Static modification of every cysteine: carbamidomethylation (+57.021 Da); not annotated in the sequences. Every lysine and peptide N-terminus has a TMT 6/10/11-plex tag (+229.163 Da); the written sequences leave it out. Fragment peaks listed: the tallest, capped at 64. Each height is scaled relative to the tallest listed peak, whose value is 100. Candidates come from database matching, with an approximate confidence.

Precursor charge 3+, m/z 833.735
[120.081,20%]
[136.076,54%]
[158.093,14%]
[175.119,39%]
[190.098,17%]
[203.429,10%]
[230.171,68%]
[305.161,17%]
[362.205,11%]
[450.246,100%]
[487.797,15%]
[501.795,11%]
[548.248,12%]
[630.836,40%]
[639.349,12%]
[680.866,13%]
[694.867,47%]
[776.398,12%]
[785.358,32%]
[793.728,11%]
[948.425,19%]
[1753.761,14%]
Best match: CKPSAEEQYYGYDGAFR 90%
Chemical formula: C106[13C]8H165N25[15N]2O34S
Intensity explained: 84%
Bonds covered: 7 of 16
Protein's organism: Danio rerio
Measured neutral mass: 2498.183 Da
Ions assigned:
ion	m/z
y1	175.119
y4	450.246
y7	785.358
y8	948.425
b5^2	501.795
b7^2	630.836
b8^2	694.867
b9^2	776.398
y1-17	158.093
y2-17	305.161
y5-17	548.248
a1	362.205
F immonium	120.081
Y immonium	136.076
whole tag	230.171

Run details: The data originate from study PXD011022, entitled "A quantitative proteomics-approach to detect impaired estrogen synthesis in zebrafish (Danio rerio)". Organism(s): Danio rerio. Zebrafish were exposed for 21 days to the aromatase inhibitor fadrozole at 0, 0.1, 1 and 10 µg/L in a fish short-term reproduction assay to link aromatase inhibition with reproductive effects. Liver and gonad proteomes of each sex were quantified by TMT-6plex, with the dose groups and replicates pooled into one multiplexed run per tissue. The sample: material: testis; time: 21 days exposure. enzyme=trypsin. Instrument: Q Exactive.